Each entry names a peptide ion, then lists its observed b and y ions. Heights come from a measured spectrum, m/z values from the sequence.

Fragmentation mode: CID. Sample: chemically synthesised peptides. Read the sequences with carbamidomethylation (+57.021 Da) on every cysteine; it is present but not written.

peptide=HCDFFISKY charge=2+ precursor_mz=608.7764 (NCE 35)
182.08=2.7 <y(1)>
298.10=11.4 <b(2)>
310.18=11.9 <y(2)>
329.18=3.0 <y(5)(2+)>
354.13=0.1 <b(5)(2+)>
397.21=23.5 <y(3)>
410.68=1.5 <b(6)(2+)>
413.12=13.4 <b(3)>
454.19=2.9 <b(7)(2+)>
460.23=0.1 <y(7)(2+)>
510.29=7.2 <y(4)>
518.24=7.3 <b(8)(2+)>
540.25=1.7 <y(8)(2+)>
560.19=6.3 <b(4)>
657.36=4.6 <y(5)>
707.26=25.0 <b(5)>
804.43=14.3 <y(6)>
820.34=100.0 <b(6)>
907.38=54.5 <b(7)>
919.46=15.8 <y(7)>
1035.47=11.7 <b(8)>
1079.49=23.2 <y(8)>

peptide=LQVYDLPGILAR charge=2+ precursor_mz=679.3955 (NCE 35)
242.15=38.8 <b(2)>
246.16=3.2 <y(2)>
341.22=28.9 <b(3)>
359.24=19.0 <y(3)>
370.24=0.1 <y(7)(2+)>
472.32=1.4 <y(4)>
504.28=9.1 <b(4)>
509.29=0.3 <y(9)(2+)>
529.35=4.2 <y(5)>
558.82=3.5 <y(10)(2+)>
619.31=15.1 <b(5)>
622.85=3.3 <y(11)(2+)>
626.40=100.0 <y(6)>
732.39=38.9 <b(6)>
739.48=22.6 <y(7)>
829.45=1.5 <b(7)>
854.51=34.9 <y(8)>
886.47=1.2 <b(8)>
999.55=18.3 <b(9)>
1017.57=81.3 <y(9)>
1112.64=4.7 <b(10)>
1116.64=92.1 <y(10)>
1183.67=2.3 <b(11)>
1244.70=0.1 <y(11)>

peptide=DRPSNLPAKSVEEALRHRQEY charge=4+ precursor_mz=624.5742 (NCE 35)
182.08=0.6 <y(1)>
185.10=0.3 <b(3)(2+)>
272.14=2.9 <b(2)>
285.64=0.7 <b(5)(2+)>
298.15=0.9 <y(4)(2+)>
311.12=2.2 <y(2)>
327.18=0.3 <b(9)(3+)>
334.51=0.6 <y(7)(3+)>
342.18=2.5 <b(6)(2+)>
356.19=0.3 <b(10)(3+)>
358.19=0.4 <y(8)(3+)>
366.67=1.1 <y(5)(2+)>
369.19=0.5 <b(3)>
389.22=0.1 <b(11)(3+)>
390.70=2.5 <b(7)(2+)>
401.21=0.4 <y(9)(3+)>
426.22=1.5 <b(8)(2+)>
432.23=0.7 <b(12)(3+)>
439.18=1.0 <y(3)>
444.22=1.3 <y(10)(3+)>
444.73=1.3 <y(6)(2+)>
456.22=2.1 <b(4)>
475.24=1.3 <b(13)(3+)>
477.24=1.8 <y(11)(3+)>
490.27=1.1 <b(9)(2+)>
501.27=0.8 <y(7)(2+)>
506.25=0.9 <y(12)(3+)>
533.79=3.7 <b(10)(2+)>
536.62=15.2 <b(15)(3+)>
536.79=15.2 <y(8)(2+)>
548.95=5.2 <y(13)(3+)>
570.26=27.0 <b(5)>
572.63=5.3 <y(14)(3+)>
583.32=1.2 <b(11)(2+)>
588.65=4.8 <b(16)(3+)>
595.28=2.0 <y(4)>
601.31=16.1 <y(9)(2+)>
634.34=1.2 <b(17)(3+)>
642.68=3.6 <y(16)(3+)>
647.84=3.3 <b(12)(2+)>
665.83=8.1 <y(10)(2+)>
680.69=1.3 <y(17)(3+)>
683.35=33.7 <b(6)>
686.37=2.6 <b(18)(3+)>
709.70=2.4 <y(18)(3+)>
712.36=4.8 <b(13)(2+)>
715.36=20.6 <y(11)(2+)>
729.06=2.1 <b(19)(3+)>
732.34=6.6 <y(5)>
742.05=7.7 <y(19)(3+)>
747.88=1.1 <b(14)(2+)>
758.88=100.0 <y(12)(2+)>
772.07=3.6 <b(20)(3+)>
780.40=1.4 <b(7)>
794.09=1.2 <y(20)(3+)>
804.42=1.4 <b(15)(2+)>
822.93=41.6 <y(13)(2+)>
851.44=16.2 <b(8)>
858.44=33.5 <y(14)(2+)>
882.47=0.7 <b(16)(2+)>
888.44=0.4 <y(6)>
906.97=68.5 <y(15)(2+)>
951.00=0.3 <b(17)(2+)>
963.51=0.8 <y(16)(2+)>
979.53=1.8 <b(9)>
1001.53=0.1 <y(7)>
1020.53=0.9 <y(17)(2+)>
1029.05=0.1 <b(18)(2+)>
1064.05=0.3 <y(18)(2+)>
1066.56=0.5 <b(10)>
1072.56=0.3 <y(8)>
1112.58=0.1 <y(19)(2+)>
1157.60=0.1 <b(20)(2+)>
1165.63=0.1 <b(11)>
1190.63=0.1 <y(20)(2+)>
1201.61=0.3 <y(9)>
1294.68=0.1 <b(12)>
1494.75=0.1 <b(14)>

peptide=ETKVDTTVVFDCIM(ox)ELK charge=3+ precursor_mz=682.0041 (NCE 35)
195.12=0.5 <y(3)(2+)>
231.10=1.2 <b(2)>
260.20=4.1 <y(2)>
287.15=0.9 <b(5)(2+)>
325.18=1.4 <y(5)(2+)>
359.19=3.3 <b(3)>
388.20=3.5 <b(7)(2+)>
389.24=15.5 <y(3)>
405.20=5.2 <y(6)(2+)>
437.73=13.2 <b(8)(2+)>
458.26=4.1 <b(4)>
462.71=7.0 <y(7)(2+)>
487.26=33.7 <b(9)(2+)>
536.25=79.2 <y(8)(2+)>
536.27=79.2 <y(4)>
560.80=19.2 <b(10)(2+)>
573.29=4.3 <b(5)>
585.78=27.9 <y(9)(2+)>
618.31=20.4 <b(11)(2+)>
635.31=16.8 <y(10)(2+)>
649.36=30.0 <y(5)>
674.34=10.6 <b(6)>
698.33=6.5 <b(12)(2+)>
736.36=5.5 <y(12)(2+)>
754.87=13.1 <b(13)(2+)>
775.38=9.4 <b(7)>
793.88=9.0 <y(13)(2+)>
809.39=26.9 <y(6)>
828.39=34.7 <b(14)(2+)>
843.41=6.8 <y(14)(2+)>
874.45=45.7 <b(8)>
892.91=22.4 <b(15)(2+)>
907.46=6.5 <y(15)(2+)>
924.42=50.8 <y(7)>
949.45=100.0 <b(16)(2+)>
957.98=7.6 <y(16)(2+)>
973.52=35.8 <b(9)>
1071.48=48.5 <y(8)>
1120.59=7.2 <b(10)>
1170.55=10.8 <y(9)>
1235.62=2.6 <b(11)>
1269.62=0.4 <y(10)>
1471.72=0.3 <y(12)>

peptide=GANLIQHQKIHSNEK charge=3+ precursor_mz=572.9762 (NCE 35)
239.12=2.2 <y(4)(2+)>
243.11=7.5 <b(3)>
276.16=2.4 <y(2)>
307.65=3.4 <y(5)(2+)>
356.19=11.2 <b(4)>
364.19=5.2 <y(6)(2+)>
390.20=4.3 <y(3)>
428.24=6.0 <y(7)(2+)>
431.73=1.2 <b(8)(2+)>
469.28=6.9 <b(5)>
477.23=10.3 <y(4)>
492.27=17.8 <y(8)(2+)>
552.32=37.9 <b(10)(2+)>
560.80=95.0 <y(9)(2+)>
597.34=2.6 <b(6)>
614.29=14.6 <y(5)>
620.85=10.2 <b(11)(2+)>
624.83=24.9 <y(10)(2+)>
664.37=12.4 <b(12)(2+)>
681.37=100.0 <y(11)(2+)>
721.39=10.4 <b(13)(2+)>
727.37=24.5 <y(6)>
734.39=9.6 <b(7)>
737.91=26.6 <y(12)(2+)>
785.91=47.1 <b(14)(2+)>
794.93=61.4 <y(13)(2+)>
830.45=3.0 <y(14)(2+)>
855.47=2.4 <y(7)>
862.45=5.7 <b(8)>
983.53=0.6 <y(8)>
990.55=1.9 <b(9)>
1103.63=0.8 <b(10)>
1120.59=1.2 <y(9)>

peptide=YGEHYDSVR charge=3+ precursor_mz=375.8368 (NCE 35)
175.12=2.0 <y(1)>
181.11=0.5 <y(3)(2+)>
221.09=2.7 <b(2)>
238.63=0.1 <y(4)(2+)>
244.10=2.0 <b(4)(2+)>
274.19=2.0 <y(2)>
320.16=5.0 <y(5)(2+)>
325.63=1.2 <b(5)(2+)>
350.13=0.4 <b(3)>
361.22=16.2 <y(3)>
383.15=1.3 <b(6)(2+)>
388.69=5.4 <y(6)(2+)>
426.66=0.3 <b(7)(2+)>
453.21=8.3 <y(7)(2+)>
476.20=5.3 <b(8)(2+)>
476.25=5.3 <y(4)>
481.72=100.0 <y(8)(2+)>
487.19=4.4 <b(4)>
639.31=3.5 <y(5)>
650.26=0.2 <b(5)>
765.28=0.1 <b(6)>
776.37=0.2 <y(6)>
852.32=0.1 <b(7)>
951.38=0.1 <b(8)>

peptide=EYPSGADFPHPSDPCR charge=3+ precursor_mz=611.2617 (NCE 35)
175.12=1.2 <y(1)>
274.12=0.7 <y(4)(2+)>
293.11=7.1 <b(2)>
335.15=0.3 <y(2)>
366.16=0.5 <y(6)(2+)>
390.17=1.8 <b(3)>
432.20=10.2 <y(3)>
434.69=3.4 <y(7)(2+)>
477.20=2.4 <b(4)>
483.22=16.8 <y(8)(2+)>
534.22=0.7 <b(5)>
547.23=2.8 <y(4)>
551.24=0.1 <b(10)(2+)>
556.75=33.7 <y(9)(2+)>
599.76=40.9 <b(11)(2+)>
605.26=21.2 <b(6)>
614.26=9.8 <y(10)(2+)>
634.26=5.2 <y(5)>
643.28=1.5 <b(12)(2+)>
649.78=13.7 <y(11)(2+)>
678.29=19.0 <y(12)(2+)>
700.79=1.0 <b(13)(2+)>
720.28=3.1 <b(7)>
721.81=16.1 <y(13)(2+)>
731.31=8.5 <y(6)>
770.34=100.0 <y(14)(2+)>
829.33=4.5 <b(15)(2+)>
851.87=4.2 <y(15)(2+)>
867.35=1.5 <b(8)>
868.37=0.4 <y(7)>
964.40=0.2 <b(9)>
965.43=1.1 <y(8)>
1112.49=0.2 <y(9)>
1198.52=0.2 <b(11)>